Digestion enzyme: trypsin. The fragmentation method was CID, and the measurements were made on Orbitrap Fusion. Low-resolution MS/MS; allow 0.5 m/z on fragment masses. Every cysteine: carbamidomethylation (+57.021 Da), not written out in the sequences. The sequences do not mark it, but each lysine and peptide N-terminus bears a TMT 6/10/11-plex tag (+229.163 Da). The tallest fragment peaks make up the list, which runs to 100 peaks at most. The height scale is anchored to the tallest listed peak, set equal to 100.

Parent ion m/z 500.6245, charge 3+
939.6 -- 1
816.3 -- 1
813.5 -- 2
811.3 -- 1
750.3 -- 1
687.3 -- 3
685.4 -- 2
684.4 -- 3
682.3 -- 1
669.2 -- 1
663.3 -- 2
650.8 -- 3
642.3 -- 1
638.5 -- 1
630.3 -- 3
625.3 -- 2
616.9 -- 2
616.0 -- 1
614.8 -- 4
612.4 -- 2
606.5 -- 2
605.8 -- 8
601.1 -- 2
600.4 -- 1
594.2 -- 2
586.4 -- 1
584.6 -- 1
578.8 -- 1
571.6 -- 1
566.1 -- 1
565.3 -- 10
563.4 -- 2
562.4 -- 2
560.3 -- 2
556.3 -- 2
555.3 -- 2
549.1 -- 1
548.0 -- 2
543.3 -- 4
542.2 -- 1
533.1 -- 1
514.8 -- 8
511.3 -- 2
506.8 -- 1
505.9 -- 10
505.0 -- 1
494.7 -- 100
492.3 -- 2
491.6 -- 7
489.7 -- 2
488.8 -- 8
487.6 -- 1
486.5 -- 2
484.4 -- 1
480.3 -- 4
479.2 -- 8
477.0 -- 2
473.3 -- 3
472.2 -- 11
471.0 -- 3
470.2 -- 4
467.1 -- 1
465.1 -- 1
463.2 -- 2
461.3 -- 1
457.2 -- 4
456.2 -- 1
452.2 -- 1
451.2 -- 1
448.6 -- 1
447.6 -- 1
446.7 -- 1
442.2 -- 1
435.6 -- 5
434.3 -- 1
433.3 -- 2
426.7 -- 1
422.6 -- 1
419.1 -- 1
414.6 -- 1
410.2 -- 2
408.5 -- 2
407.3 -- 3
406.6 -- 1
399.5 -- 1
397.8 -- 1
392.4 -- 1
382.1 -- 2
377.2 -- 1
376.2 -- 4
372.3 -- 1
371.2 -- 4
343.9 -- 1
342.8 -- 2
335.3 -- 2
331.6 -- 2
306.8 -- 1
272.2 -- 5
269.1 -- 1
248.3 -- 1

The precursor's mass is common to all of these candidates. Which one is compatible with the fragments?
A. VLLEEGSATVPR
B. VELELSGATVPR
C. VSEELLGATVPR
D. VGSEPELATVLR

Choice A (VLLEEGSATVPR).

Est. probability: 99%
What each peak is: {"y2": 272.2, "y3": 371.2, "y4": 472.2, "y5": 543.3, "y6": 630.3, "y7": 687.3, "b4": 684.4, "b5": 813.5, "b7^2": 479.2, "b8^2": 514.8, "b9^2": 565.3, "b10^2": 614.8, "b11^2": 663.3, "b7-H2O^2": 470.2, "b8-H2O^2": 505.9, "prec-H2O^3": 494.7, "y3 13C": 372.3}